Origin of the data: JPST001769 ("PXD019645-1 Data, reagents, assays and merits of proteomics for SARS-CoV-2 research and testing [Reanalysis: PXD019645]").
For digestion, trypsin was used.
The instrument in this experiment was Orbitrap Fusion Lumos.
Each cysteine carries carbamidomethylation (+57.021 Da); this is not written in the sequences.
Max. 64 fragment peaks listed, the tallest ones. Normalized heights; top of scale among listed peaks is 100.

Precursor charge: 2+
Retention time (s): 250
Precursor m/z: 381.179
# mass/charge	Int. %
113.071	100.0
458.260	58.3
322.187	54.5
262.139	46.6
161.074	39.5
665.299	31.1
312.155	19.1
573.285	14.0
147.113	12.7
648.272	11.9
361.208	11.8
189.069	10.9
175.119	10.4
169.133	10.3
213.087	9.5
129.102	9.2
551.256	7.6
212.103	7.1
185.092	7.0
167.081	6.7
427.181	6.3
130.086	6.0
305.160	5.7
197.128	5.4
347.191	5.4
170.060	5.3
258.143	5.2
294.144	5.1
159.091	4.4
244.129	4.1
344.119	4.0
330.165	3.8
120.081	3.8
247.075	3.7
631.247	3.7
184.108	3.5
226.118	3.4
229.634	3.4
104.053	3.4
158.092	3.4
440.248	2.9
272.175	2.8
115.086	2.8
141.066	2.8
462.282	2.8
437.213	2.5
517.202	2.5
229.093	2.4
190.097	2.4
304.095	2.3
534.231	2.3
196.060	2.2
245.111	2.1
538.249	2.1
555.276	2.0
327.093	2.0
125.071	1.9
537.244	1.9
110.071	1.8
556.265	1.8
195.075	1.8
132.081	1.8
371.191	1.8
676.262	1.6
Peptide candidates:
1. GMDPVDK, very high
PTMs: none
Formula: C31H52N8O12S
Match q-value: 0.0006
Precursor neutral mass: 760.343 Da
Order not fixed by the main ion series: G1-M2
Peak annotations: 104.053 is M immonium, 129.102 is y1-18, 130.086 is y1-17, 147.113 is y1, 161.074 is a2, 189.069 is b2, 229.634 is y4^2, 244.129 is y2-18, 245.111 is y2-17, 262.139 is y2, 304.095 is b3, 312.155 is internal DPV, 361.208 is y3, 427.181 is internal DPVD, 440.248 is y4-18, 458.260 is y4, 555.276 is y5-18, 556.265 is y5-17, 573.285 is y5